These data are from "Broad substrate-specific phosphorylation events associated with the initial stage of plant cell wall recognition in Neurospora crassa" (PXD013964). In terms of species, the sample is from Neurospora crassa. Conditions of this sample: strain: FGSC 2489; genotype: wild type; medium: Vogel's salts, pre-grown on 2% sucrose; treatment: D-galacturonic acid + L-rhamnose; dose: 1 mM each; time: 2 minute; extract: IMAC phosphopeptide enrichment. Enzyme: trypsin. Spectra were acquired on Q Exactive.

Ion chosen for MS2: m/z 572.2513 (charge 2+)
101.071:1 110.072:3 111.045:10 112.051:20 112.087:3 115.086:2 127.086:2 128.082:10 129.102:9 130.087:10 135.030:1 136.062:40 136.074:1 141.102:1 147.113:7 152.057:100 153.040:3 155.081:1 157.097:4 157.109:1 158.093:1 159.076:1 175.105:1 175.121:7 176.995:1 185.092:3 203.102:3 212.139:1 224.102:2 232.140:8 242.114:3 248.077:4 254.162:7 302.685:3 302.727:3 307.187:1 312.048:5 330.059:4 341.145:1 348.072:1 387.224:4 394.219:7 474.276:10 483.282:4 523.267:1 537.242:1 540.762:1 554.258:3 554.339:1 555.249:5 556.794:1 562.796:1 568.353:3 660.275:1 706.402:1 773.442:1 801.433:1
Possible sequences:
#1 RPAS(ph)PAAS(ph)VK	good
Precursor error: -0.5 ppm; Intensity explained: 16%; Backbone bonds with an ion: 4 of 9; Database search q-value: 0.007; Neutral mass: 1142.488 Da
Peak annotations:
ion	m/z
y1-NH3	130.087
y1-H2O	129.102
b4-H3PO4	394.219
y1	147.113
b2	254.162
y5	555.249
imm. R-NH3	112.087
b3-H2O	307.187
y6-H3PO4	554.339
y5-H2O	537.242
precursor-H3PO4 2+	523.267
b6	660.275